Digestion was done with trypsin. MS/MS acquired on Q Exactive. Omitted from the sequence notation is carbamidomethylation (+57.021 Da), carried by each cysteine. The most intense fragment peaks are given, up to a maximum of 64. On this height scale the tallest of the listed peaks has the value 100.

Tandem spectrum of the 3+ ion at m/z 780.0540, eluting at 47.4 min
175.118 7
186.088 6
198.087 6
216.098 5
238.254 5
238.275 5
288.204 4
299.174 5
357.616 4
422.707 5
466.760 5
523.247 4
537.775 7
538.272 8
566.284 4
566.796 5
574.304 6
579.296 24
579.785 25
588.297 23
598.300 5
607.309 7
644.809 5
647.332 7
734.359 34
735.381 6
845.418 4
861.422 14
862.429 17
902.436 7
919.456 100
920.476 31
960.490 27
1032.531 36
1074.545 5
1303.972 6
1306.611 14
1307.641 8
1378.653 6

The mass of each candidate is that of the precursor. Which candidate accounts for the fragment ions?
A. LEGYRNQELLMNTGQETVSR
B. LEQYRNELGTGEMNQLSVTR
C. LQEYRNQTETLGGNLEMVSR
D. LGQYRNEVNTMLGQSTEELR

(D)
Tally of matched b and y ions: 2 for A, 1 for B, 2 for C and 15 for D.

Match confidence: 99%
Fragment annotation: 175.118 is y1; 186.088 is internal-GQ; 198.087 is internal-NT-H2O; 216.098 is internal-NT; 288.204 is y2; 299.174 is b3; 422.707 is b7-NH3^2; 537.775 is b9^2; 538.272 is b9^2 13C; 579.296 is b10-H2O^2; 579.785 is b10-NH3^2; 588.297 is b10^2; 644.809 is b11-H2O^2; 647.332 is y5; 734.359 is y6; 861.422 is b7; 862.429 is y7; 902.436 is y8-NH3; 919.456 is y8; 960.490 is b8; 1032.531 is y9; 1074.545 is b9; 1306.611 is b11; 1378.653 is y12